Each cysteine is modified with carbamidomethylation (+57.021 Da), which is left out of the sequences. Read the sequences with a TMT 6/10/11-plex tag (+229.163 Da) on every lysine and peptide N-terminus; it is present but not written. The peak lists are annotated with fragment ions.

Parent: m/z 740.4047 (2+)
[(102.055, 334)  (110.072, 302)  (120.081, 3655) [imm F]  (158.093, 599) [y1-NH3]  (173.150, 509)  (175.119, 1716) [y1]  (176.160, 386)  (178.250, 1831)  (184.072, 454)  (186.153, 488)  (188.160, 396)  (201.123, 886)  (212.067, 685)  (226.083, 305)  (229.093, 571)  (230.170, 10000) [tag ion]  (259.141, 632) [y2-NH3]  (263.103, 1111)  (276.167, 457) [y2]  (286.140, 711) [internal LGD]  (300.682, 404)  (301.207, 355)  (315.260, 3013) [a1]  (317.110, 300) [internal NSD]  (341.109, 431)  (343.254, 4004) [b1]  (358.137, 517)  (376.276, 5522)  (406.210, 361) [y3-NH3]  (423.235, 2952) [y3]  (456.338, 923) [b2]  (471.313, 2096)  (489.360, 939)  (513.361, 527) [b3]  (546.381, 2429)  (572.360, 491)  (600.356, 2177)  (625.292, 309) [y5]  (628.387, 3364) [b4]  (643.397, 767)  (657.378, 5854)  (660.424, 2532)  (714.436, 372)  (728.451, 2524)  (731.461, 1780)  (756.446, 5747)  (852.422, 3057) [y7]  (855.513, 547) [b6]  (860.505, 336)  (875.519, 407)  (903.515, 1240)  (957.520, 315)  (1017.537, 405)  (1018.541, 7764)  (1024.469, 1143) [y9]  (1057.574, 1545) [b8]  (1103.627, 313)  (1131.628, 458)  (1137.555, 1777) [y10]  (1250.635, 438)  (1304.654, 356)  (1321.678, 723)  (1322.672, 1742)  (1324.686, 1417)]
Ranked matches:
#1 ILGDINSDFTR, 99%
Mods: only the fixed ones | Elemental formula: C62[13C]4H107N16[15N]O21 | Mass error: +1.1 ppm | Share of listed intensity explained: 41% | Cleavages seen: 8 of 10 | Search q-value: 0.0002 | Source protein: Vacuolar fusion protein CCZ1 homolog (CCZ1, P86791) | Taxon: Homo sapiens | Residues the ladder does not order: I5-N6, S7-D8

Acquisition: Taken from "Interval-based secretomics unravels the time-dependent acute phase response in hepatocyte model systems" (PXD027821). The sample was obtained from Homo sapiens. Sample conditions: material: secretome (cell culture supernatant). The digestion used trypsin. Data acquired on Q Exactive.